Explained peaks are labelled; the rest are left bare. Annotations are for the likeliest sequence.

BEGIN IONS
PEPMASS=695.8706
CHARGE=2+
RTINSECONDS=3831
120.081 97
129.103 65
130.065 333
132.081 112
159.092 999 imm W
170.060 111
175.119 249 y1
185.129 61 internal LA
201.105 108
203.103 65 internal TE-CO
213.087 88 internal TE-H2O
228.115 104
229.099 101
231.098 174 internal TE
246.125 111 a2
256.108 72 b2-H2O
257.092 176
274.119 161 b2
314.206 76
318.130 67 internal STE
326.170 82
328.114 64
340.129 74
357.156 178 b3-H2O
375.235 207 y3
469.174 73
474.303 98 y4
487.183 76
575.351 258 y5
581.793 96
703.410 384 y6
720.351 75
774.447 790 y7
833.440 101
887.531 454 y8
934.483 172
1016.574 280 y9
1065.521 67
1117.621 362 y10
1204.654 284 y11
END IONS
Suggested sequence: WSTELAQTVTVR, probability 99%
Intensity explained: 71%
Bond coverage: 10 of 11
Protein match: Cell division protein FtsX (Pden_2016, A1B3L4)
Neutral mass: 1389.727 Da
Stretches of unproven order: T10-V11

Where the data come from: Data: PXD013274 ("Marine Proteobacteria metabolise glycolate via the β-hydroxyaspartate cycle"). Species of origin: Paracoccus denitrificans PD1222. Sample details: strain: PD1222; material: cells; time: mid-exponential phase; extract: SDS lysate, tryptic peptides (SP3). Digestion: trypsin. Source instrument: Q Exactive.